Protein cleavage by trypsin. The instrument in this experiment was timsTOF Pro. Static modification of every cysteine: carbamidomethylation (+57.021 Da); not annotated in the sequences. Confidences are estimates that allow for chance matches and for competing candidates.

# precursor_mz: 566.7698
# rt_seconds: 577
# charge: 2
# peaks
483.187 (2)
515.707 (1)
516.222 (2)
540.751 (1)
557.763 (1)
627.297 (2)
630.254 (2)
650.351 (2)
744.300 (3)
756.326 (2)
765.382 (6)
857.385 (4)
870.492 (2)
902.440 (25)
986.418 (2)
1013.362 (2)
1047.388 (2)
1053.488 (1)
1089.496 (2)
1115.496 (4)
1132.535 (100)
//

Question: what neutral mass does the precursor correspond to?
The expression (m/z − 1.00728) × 2 evaluates to 1131.525 Da.

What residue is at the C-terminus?
Lysine, i.e. K.

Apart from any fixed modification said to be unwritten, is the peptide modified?
No, none to report.

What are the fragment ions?
* 483.187 = b4
* 557.763 = p-H2O++
* 630.254 = b5
* 650.351 = y5
* 744.300 = b6
* 765.382 = y6
* 857.385 = b7
* 902.440 = y7
* 986.418 = b8
* 1132.535 = p

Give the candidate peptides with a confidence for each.
TEHDFNLEK [0.99]

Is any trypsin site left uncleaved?
It has none.